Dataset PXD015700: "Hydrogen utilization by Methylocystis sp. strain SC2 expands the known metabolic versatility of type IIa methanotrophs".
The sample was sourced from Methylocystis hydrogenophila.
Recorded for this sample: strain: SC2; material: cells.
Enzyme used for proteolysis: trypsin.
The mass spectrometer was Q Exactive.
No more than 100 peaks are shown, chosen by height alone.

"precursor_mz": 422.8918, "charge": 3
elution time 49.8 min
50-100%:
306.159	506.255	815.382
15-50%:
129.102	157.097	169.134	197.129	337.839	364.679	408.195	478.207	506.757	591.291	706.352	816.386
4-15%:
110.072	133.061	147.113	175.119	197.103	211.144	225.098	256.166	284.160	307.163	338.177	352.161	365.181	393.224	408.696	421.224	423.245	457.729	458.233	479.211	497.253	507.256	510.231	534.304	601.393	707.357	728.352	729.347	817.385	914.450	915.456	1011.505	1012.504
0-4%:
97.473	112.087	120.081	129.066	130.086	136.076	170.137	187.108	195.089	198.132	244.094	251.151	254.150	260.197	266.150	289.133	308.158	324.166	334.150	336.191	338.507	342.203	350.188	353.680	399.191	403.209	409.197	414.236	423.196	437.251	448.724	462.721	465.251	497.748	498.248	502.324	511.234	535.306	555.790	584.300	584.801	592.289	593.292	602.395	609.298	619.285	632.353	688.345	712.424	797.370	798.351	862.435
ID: VGVPVSHLGDMR, probability 0.99
Mods: none
Molecular formula: C54H91N17O16S
Share of listed intensity explained: 83%
Bonds covered: 10 of 11
Residues whose order the peaks leave open: G9-D10
Matched peaks: 306.159: y2, 506.255: y9++, 815.382: y7, 169.134: int VP-CO, 506.757: y9++ iso1, 408.195: y7++, 157.097: b2, 591.291: y5, 478.207: y4, 197.129: int VP, 337.839: y9+++, 129.102: a2, 816.386: y7 iso1, 364.679: y6++, 728.352: y6, 457.729: y8++, 338.177: y9+++ iso1, 225.098: int SH, 507.256: y9++ iso2, 914.450: y8, 408.696: y7++ iso1, 307.163: y2 iso1, 1011.505: y9, 110.072: imm H, 175.119: y1, 534.304: int PVSHL, 284.160: int PVS, 497.253: y9-H2O++, 256.166: b3, 817.385: y7 iso2, 915.456: y8 iso1, 458.233: y8++ iso1, 197.103: int SH-CO, 479.211: y4 iso1, 365.181: y6++ iso1, 1012.504: y9 iso1, 399.191: y7-H2O++, 170.137: int VP-CO iso1, 254.150: int GVP, 251.151: int HL, 289.133: y2-NH3, 797.370: y7-H2O, 584.300: y11++, 555.790: y10++, 423.196: int HLGD, 409.197: y7++ iso2, 324.166: int VSH, 448.724: y8-H2O++, 584.801: y11++ iso1, 266.150: int PVS-H2O, 198.132: int VP iso1, 187.108: int VS, 535.306: int PVSHL iso1, 112.087: imm R-NH3, 437.251: int VSHL, 798.351: y7-NH3